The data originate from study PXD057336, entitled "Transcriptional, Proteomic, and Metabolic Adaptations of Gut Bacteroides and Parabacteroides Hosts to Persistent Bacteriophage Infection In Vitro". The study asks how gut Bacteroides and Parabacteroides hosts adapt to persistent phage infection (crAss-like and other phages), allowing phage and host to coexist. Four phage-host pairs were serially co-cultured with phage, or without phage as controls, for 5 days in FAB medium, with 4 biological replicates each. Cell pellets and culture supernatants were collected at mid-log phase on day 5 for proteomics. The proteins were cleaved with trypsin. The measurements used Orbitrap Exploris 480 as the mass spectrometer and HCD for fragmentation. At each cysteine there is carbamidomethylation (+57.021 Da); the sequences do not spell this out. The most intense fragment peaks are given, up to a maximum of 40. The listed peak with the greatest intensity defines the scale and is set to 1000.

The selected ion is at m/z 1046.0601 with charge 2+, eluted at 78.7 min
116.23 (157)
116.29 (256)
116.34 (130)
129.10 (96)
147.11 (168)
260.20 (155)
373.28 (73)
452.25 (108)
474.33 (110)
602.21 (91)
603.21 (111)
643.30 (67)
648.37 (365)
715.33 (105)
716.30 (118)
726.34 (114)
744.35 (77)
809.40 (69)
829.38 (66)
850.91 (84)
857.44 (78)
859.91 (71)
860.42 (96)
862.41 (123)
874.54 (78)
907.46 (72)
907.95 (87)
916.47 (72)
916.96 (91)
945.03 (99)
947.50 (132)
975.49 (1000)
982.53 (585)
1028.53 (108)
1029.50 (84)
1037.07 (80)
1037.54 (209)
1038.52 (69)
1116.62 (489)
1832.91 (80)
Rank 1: SDRENIFIPTSGSNVTLLK, toss-up / SDRENIFIPTSGSNVTLIK, toss-up
Precursor neutral mass: 2090.106 Da
Peak assignments (top candidate): y1-H2O (129.10), y1 (147.11), y2 (260.20), y3 (373.28), y4 (474.33), b15^2 (809.40), b16-H2O^2 (850.91), b16^2 (859.91), b16^2 M+1 (860.42), b7 (862.41), b17-H2O^2 (907.46), b17-NH3^2 (907.95), b17^2 (916.47), y17^2 (945.03), a8 (947.50), b8 (975.49), parent-NH3^2 (1037.54), y11 (1116.62)